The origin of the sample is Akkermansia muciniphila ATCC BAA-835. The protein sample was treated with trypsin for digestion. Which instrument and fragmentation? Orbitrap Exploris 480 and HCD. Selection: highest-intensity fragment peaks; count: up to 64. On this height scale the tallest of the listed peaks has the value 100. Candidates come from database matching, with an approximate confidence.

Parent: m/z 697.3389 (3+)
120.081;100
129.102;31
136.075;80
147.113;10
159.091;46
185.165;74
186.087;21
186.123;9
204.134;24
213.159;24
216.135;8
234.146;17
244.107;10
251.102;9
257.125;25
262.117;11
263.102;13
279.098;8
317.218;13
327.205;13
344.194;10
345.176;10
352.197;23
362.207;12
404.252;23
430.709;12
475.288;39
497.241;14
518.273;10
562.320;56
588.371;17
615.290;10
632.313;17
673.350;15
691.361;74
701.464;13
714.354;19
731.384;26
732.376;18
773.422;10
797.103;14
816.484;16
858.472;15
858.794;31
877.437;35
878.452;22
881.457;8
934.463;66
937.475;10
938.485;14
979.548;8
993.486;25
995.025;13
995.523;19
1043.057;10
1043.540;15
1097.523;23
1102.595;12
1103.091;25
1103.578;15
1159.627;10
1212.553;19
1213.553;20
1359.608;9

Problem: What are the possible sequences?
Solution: FNKQNVFDYGWESASLGK (high, 99%)

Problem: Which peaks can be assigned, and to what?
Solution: {"immonium F": 120.081, "y1-H2O": 129.102, "immonium Y": 136.075, "y1": 147.113, "immonium W": 159.091, "y2-H2O": 186.123, "y2": 204.134, "b2-H2O": 244.107, "internal DY-CO": 251.102, "b2": 262.117, "internal FD": 263.102, "internal DY": 279.098, "y3": 317.218, "y4": 404.252, "y8-NH3^2": 430.709, "y5": 475.288, "b8^2": 497.241, "b4": 518.273, "y6": 562.320, "b5-NH3": 615.290, "b5": 632.313, "y7-H2O": 673.350, "y7": 691.361, "b6-NH3": 714.354, "b6": 731.384, "y8": 877.437, "b7": 878.452, "y9": 934.463, "b8": 993.486, "y10": 1097.523, "y11": 1212.553, "b10": 1213.553, "y12": 1359.608}
Probable second peptide in the scan: VINAAISKLNSAGRDPGAAYDLLIQSK (4+, m/z 697.14): b2 213.159, y2 234.146, b3 327.205, y5 588.371, y7 816.484, y8 979.548